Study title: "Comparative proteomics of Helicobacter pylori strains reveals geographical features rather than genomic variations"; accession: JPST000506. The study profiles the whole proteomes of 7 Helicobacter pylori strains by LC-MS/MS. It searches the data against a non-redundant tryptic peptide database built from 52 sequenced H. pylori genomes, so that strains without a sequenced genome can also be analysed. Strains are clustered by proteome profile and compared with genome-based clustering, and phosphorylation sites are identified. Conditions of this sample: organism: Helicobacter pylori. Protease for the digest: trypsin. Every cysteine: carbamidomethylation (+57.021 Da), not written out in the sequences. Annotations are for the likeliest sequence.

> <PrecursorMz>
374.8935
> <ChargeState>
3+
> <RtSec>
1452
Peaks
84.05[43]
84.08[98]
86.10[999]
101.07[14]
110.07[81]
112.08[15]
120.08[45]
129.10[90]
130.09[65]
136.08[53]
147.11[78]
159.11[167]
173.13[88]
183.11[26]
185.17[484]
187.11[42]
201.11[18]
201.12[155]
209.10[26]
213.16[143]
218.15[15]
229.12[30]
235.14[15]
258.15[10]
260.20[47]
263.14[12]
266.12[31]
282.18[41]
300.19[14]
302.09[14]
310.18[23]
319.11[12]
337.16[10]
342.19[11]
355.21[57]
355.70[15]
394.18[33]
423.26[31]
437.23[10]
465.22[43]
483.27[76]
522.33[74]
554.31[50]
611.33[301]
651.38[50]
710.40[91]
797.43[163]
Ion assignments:
147.11	y1 +K
218.15	y2 +A
355.21	y3 +H
483.27	y5 +GA
554.31	y6 +A
611.33	y7 +G
710.40	y8 +V
355.70	y8^2
797.43	y9 +S
213.16	b2 +IV
129.10	y1-18
130.09	y1-17
201.12	y2-17
185.17	a2
159.11	int(SV-28)
187.11	int(SV)
209.10	int(AH)
266.12	int(GAH)
282.18	int(VIS-18)
300.19	int(VIS)
337.16	int(AGAH)
84.08	imm K-17
86.10	imm L/I
110.07	imm H
Likeliest peptide: IVISVGAGAHAK (99%)
Mods: none
Monoisotopic mass: 1121.6557 Da
Explained intensity: 82%
Source protein: Large ribosomal subunit protein uL5 (rplE, P56033)
Protein positions: 34-45
Protein's organism: Helicobacter pylori
Measured neutral mass: 1121.659 Da